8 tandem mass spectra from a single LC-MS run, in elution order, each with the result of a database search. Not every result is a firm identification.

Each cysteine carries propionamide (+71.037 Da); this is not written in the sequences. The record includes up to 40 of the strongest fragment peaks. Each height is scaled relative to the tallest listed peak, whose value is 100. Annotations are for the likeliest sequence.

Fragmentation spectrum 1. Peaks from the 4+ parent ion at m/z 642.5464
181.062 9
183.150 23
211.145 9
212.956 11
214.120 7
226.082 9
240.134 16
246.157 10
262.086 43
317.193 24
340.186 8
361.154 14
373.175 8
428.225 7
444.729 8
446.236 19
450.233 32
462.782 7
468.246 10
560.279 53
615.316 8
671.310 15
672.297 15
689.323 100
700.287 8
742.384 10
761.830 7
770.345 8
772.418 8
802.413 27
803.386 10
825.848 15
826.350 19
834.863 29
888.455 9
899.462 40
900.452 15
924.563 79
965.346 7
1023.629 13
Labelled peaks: 246.157 is y(2) +AR, 317.193 is y(3) +A, 446.236 is y(4) +E, 560.279 is y(5) +N, 689.323 is y(6) +E, 802.413 is y(7) +I, 899.462 is y(8) +P, 450.233 is y(8)++, 373.175 is b(3) +Q(+0.98)KD, 770.345 is b(13)++, 834.863 is b(14)++ +E, 428.225 is y(4)-H2O, 671.310 is y(6)-H2O, 672.297 is y(6)-NH3, 240.134 is b(2)-H2O, 468.246 is b(4)-H2O, 615.316 is b(5)-H2O, 761.830 is b(13)-NH3++, 825.848 is b(14)-H2O++, 826.350 is b(14)-NH3++, 183.150 is int PI-CO, 211.145 is int PI, 340.186 is int EPI
Call: Q(+0.98)KDIFAM(+15.99)DDKSENEPIENEAAR
Confidence: 85%
Modified residues: deamidation on Q1 and oxidation on M7
Calculated mass: 2566.1493 Da
Intensity explained: 65%
Backbone bonds with an ion: 9 of 21
Order not fixed by the main ion series: Q1-D3, I4-N13, A21-R22

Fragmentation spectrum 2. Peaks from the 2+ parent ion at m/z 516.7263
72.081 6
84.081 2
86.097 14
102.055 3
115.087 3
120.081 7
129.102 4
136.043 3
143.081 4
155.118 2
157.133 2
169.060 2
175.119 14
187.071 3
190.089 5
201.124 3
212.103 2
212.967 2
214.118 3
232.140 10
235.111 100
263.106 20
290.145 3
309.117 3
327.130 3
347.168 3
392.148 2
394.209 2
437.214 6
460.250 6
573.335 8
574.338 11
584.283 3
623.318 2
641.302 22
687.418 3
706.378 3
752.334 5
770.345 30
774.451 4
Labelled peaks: 175.119 is y(1) +R, 290.145 is y(2) +D, 437.214 is y(3) +F, 584.283 is y(4) +F, 641.302 is y(5) +G, 770.345 is y(6) +E, 263.106 is b(2) +M(+31.99)V, 392.148 is b(3) +E, 752.334 is y(6)-H2O, 136.043 is a(1), 235.111 is a(2), 169.060 is int EG-H2O, 187.071 is int EG, 72.081 is imm(V), 102.055 is imm(E), 120.081 is imm(F)
Call: M(+31.99)VEGFFDR
Confidence: 85%
Modified residues: dioxidation on M1
Calculated mass: 1031.4382 Da
Intensity explained: 69%
Backbone bonds with an ion: 6 of 7
From protein: Glutamate dehydrogenase 1, mitochondrial (GLUD1, P00366)
Species: Bos taurus
Order not fixed by the main ion series: M1-V2

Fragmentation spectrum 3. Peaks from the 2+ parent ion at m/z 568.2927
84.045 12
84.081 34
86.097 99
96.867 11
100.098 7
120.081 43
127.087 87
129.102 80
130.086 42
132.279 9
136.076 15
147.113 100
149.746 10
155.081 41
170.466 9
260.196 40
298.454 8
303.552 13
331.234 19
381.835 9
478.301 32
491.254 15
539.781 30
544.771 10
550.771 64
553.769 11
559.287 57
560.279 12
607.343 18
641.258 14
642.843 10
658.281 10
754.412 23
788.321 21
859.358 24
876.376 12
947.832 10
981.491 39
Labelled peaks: 147.113 is y(1) +K, 260.196 is y(2) +L, 331.234 is y(3) +A, 478.301 is y(4) +F, 607.343 is y(5) +E, 754.412 is y(6) +F, 491.254 is y(9)++ +GT(-18.01)S, 539.781 is y(10)++ +P, 155.081 is b(2) +GP, 658.281 is b(7), 129.102 is y(1)-H2O, 130.086 is y(1)-NH3, 127.087 is a(2), 559.287 is precursor-H2O++, 84.045 is imm(E-H2O), 84.081 is imm(K-NH3), 86.097 is imm(L/I), 120.081 is imm(F)
Call: GPGT(-18.01)SFEFALK
Confidence: 50%
Runners-up: GPGTS(-18.01)FEFALK - 40%
From protein: Parkinson disease protein 7 homolog (PARK7, Q5E946)
Species: Bos taurus

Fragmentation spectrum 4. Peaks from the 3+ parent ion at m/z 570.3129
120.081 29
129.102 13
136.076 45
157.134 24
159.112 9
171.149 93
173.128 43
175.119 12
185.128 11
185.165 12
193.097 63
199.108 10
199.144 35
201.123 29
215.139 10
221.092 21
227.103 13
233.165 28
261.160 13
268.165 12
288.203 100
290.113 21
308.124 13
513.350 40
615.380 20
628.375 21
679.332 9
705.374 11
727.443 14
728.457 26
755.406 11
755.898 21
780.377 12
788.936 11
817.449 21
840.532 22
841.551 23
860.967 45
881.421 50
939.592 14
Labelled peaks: 175.119 is y(1) +R, 288.203 is y(2) +L, 615.380 is y(5) +LVD, 841.551 is y(7) +LI, 705.374 is y(13)++, 755.898 is y(14)++ +T, 199.144 is b(2) +VV, 171.149 is a(2)
Call: VVTGGSDN(+0.98)HLILVDLR
Confidence: 80%

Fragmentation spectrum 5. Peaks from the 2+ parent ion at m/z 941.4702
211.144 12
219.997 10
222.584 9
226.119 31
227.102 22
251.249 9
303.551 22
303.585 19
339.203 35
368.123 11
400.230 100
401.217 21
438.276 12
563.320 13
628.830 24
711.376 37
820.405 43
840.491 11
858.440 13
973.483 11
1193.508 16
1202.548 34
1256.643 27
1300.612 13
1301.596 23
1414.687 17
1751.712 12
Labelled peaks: 400.230 is y(3) +PQR, 711.376 is y(6) +PVD, 858.440 is y(7) +F, 973.483 is y(8) +N(+0.98), 1202.548 is y(10) +ND, 1301.596 is y(11) +V, 1414.687 is y(12) +L, 820.405 is y(14)++ +PQ, 563.320 is b(5)-H2O, 211.144 is int LP, 226.119 is int PQ, 339.203 is int LPQ
Call: ELPQLVNDN(+0.98)FPVDPQR
Confidence: 95%
Runners-up: ELPQLVN(+0.98)DNFPVDPQR - 5%
Modified residues: deamidation on N9
Calculated mass: 1880.9268 Da
Intensity explained: 61%
Backbone bonds with an ion: 8 of 15
From protein: S-formylglutathione hydrolase (ESD, Q08E20)
Species: Bos taurus
Order not fixed by the main ion series: E1-L2, P3-Q4, N7-D8, P11-D13, P14-R16

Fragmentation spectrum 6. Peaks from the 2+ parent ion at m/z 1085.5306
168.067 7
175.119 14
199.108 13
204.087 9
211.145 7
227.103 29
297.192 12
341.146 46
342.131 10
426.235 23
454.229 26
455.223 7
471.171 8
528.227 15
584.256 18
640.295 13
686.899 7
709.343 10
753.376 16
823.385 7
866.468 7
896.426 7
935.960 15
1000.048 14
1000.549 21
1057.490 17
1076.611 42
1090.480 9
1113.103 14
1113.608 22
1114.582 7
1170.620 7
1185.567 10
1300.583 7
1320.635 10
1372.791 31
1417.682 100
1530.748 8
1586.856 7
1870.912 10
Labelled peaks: 823.385 is y(7), 1320.635 is y(12), 1417.682 is y(13) +P, 709.343 is y(13)++, 1870.912 is y(17), 935.960 is y(17)++, 640.295 is b(6), 753.376 is b(7) +L, 341.146 is int PEN, 454.229 is int IPEN
Call: DAIPENLPPLTADFAEDKDV
Confidence: 90%
Modified residues: none
Calculated mass: 2169.0477 Da
Intensity explained: 38%
Backbone bonds with an ion: 5 of 19
From protein: Albumin (ALB, P02769)
Species: Bos taurus
Order not fixed by the main ion series: D1-I3, P4-N6, P9-D13, F14-V20

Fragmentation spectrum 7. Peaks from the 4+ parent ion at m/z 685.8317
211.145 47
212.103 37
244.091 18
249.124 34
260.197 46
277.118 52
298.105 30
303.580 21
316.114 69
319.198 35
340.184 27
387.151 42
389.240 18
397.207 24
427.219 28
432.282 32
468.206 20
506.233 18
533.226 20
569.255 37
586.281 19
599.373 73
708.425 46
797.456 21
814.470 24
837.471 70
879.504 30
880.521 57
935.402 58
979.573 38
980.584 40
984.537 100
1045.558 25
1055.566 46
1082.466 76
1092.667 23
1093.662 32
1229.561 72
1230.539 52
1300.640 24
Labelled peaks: 260.197 is y(2) +IK, 389.240 is y(3) +E, 599.373 is y(5) +PI, 814.470 is y(7) +QS, 1300.640 is y(12), 506.233 is b(5), 935.402 is b(8) +WNE, 468.206 is b(8)++, 1082.466 is b(9) +F, 1229.561 is b(10) +F, 797.456 is y(7)-NH3, 533.226 is b(9)-NH3++, 244.091 is int ADG, 397.207 is int PIAD, 427.219 is int SPIE, 569.255 is int PIADGD
Call: DGPVHWNEFFPIADGDQQSPIEIK isolated at M+1
Confidence: 90%
Modified residues: none
Calculated mass: 2738.2976 Da
Intensity explained: 36%
Backbone bonds with an ion: 9 of 23
From protein: Carbonic anhydrase (CA13, F1MIP9)
Species: Bos taurus
Order not fixed by the main ion series: D1-H5, W6-E8, P11-I12, A13-Q17, Q18-S19, P20-I21, I23-K24

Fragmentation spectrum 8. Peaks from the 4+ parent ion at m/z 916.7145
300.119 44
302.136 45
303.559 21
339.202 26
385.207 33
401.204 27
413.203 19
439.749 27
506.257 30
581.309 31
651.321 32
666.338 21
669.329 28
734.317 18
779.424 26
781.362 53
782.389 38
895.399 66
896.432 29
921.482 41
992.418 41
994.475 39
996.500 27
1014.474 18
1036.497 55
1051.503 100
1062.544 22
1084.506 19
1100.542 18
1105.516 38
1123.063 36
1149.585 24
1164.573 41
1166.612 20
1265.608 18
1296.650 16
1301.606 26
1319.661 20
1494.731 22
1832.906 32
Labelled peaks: 781.362 is y(6), 895.399 is y(7) +N, 994.475 is y(8) +V, 1051.503 is y(9) +G, 1164.573 is y(10) +L, 1265.608 is y(11) +T, 1494.731 is y(14) +SAA, 1832.906 is y(17) +PLQ, 1123.063 is y(21)++, 302.136 is b(3) +TEA, 401.204 is b(4) +V, 992.418 is b(9), 1105.516 is b(10) +L, 1319.661 is b(12) +IT, 1301.606 is b(12)-H2O, 300.119 is int PSD, 339.202 is int PLQ, 385.207 is int TVPS, 413.203 is int PSDI
Call: TEAVFGEEELITVPSDIPLQSAATLGVNPCTAYR isolated at M+1
Confidence: 90%
Modified residues: only the fixed ones
Calculated mass: 3661.8185 Da
Intensity explained: 56%
Backbone bonds with an ion: 14 of 33
From protein: Enoyl-[acyl-carrier-protein] reductase, mitochondrial (MECR, Q7YS70)
Species: Bos taurus
Order not fixed by the main ion series: T1-A3, F5-E9, I11-T12, P14-I17, P18-Q20, S21-A23, P29-R34

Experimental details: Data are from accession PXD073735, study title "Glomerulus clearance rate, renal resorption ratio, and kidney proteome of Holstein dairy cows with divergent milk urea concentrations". The sample originates from Bos taurus. Sample conditions: strain: German Holstein; material: kidney cortex and medulla; medium: total mixed ration, 15% crude protein. Digested with trypsin. Instrument used: Q Exactive HF.